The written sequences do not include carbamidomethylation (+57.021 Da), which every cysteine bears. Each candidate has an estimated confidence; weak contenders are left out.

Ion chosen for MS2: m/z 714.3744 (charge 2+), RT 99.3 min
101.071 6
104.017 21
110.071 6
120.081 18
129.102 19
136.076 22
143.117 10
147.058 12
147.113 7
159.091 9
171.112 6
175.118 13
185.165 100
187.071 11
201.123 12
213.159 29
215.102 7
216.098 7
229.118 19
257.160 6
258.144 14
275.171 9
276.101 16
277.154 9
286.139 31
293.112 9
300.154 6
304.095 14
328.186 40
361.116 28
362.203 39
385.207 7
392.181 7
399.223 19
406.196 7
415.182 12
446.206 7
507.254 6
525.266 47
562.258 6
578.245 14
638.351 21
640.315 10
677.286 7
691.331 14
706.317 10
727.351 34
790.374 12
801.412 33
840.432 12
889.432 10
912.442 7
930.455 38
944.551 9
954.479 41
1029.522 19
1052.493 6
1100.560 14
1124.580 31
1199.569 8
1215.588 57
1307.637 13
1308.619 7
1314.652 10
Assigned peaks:
* 147.113 = y1 +K
* 275.171 = y2 +Q
* 362.203 = y3 +S
* 525.266 = y4 +Y
* 638.351 = y5 +L
* 801.412 = y6 +Y
* 930.455 = y7 +E
* 1029.522 = y8 +V
* 1100.560 = y9 +A
* 1215.588 = y10 +D
* 1314.652 = y11 +V
* 213.159 = b2 +IV
* 328.186 = b3 +D
* 399.223 = b4 +A
* 129.102 = y1-H2O
* 257.160 = y2-H2O
* 258.144 = y2-NH3
* 507.254 = y4-H2O
* 912.442 = y7-H2O
* 185.165 = a2
* 143.117 = int(AV-CO)
* 171.112 = int(AV)
* 187.071 = int(DA)
* 201.123 = int(VE-CO)
* 215.102 = int(VD)
* 216.098 = int(SQ)
* 229.118 = int(VE)
* 277.154 = int(YL)
* 286.139 = int(VDA)
* 293.112 = int(EY)
* 300.154 = int(AVE)
* 385.207 = int(VDAV)
* 392.181 = int(VEY)
* 406.196 = int(EYL)
* 415.182 = int(DAVE)
* 101.071 = imm(Q)
* 136.076 = imm(Y)
Top candidate: IVDAVEYLYSQK
Match probability: 99%
PTMs: none
Molecular formula: C66H102N14O21
Monoisotopic mass: 1426.7344 Da
Precursor error: -0.1 ppm
Bonds covered: 11 of 11
Order not shown by the fragments: none

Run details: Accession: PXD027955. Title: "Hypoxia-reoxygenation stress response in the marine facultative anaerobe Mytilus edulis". The sample was taken from Mytilus edulis. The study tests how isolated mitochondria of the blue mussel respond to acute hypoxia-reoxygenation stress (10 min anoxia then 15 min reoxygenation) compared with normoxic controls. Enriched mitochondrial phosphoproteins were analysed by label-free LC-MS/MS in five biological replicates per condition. Experimental condition: material: digestive gland mitochondria; extract: phosphoprotein enrichment; treatment: hypoxia-reoxygenation (10 min anoxia, 15 min reoxygenation). The protein sample was treated with trypsin for digestion. What were the spectra measured on? Q Exactive.